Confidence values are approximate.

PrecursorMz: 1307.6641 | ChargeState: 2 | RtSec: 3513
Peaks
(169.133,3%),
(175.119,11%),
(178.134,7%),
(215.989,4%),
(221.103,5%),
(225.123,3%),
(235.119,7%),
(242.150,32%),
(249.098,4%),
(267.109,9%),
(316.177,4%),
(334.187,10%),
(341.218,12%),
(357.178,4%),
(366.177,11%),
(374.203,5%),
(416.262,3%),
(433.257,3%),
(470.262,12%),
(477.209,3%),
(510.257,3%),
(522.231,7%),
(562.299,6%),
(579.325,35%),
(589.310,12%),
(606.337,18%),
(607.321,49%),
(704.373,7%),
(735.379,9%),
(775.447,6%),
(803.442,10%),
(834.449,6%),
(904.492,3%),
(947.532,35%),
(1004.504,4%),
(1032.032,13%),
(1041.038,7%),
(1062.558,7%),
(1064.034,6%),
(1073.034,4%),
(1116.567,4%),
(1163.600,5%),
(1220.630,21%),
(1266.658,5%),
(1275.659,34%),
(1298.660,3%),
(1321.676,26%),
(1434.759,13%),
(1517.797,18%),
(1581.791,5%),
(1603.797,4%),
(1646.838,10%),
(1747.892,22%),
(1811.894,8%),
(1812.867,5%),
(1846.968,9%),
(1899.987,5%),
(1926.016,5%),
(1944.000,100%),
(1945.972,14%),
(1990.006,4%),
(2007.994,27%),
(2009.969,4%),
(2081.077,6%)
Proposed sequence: LQVEHPVTEM[Oxidation]ITGTDLVEW[Trp->Kynurenin]QLR
ID confidence: 90%
Mods: oxidation on M10 and oxidation to kynurenine on W19 | Formula: C114H184N30O38S | Bonds covered: 19 of 21 | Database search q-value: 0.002 | Organism: Homo sapiens | Order taken from the database: L1-Q2, Q20-L21
Identified fragments:
- y17-CH4SO, 1944.000
- b5, 607.321
- y7, 947.532
- a5, 579.325
- precursor-CH4SO^2, 1275.659
- b2, 242.150
- y17, 2007.994
- y11, 1321.676
- y15-CH4SO, 1747.892
- y10, 1220.630
- y13-CH4SO, 1517.797
- y4, 606.337
- y12, 1434.759
- b3, 341.218
- b5-H2O, 589.310
- b4, 470.262
- int(VEH), 366.177
- y1, 175.119
- b7, 803.442
- y14-CH4SO, 1646.838
- int(HPV), 334.187
- y16-CH4SO, 1846.968
- y5, 735.379
- int(EH), 267.109
- y15, 1811.894
- y8, 1062.558
- int(HP), 235.119
- y18-CH4SO^2, 1041.038
- b6, 704.373
- a7, 775.447
- y18-H2O^2, 1064.034
- y6, 834.449
- y18-CH4SO, 2081.077
- y13, 1581.791
- y9, 1163.600
- y17-H2O, 1990.006
- y18^2, 1073.034
- int(EH-H2O), 249.098
- b10-CH4SO, 1116.567
- int(QVE), 357.178
- y17^2, 1004.504
- b15-CH4SO, 1603.797
- b2-NH3, 225.123
- b8, 904.492
- precursor-H2O^2, 1298.660
- y3, 416.262

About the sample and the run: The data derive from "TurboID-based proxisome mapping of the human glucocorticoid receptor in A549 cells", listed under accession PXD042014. Sample from Homo sapiens. Experimental condition: strain: A549; material: cells; extract: streptavidin pull-down of biotinylated proteins. Proteins were cut into peptides with trypsin. Note that the data were acquired on Q Exactive HF with HCD fragmentation.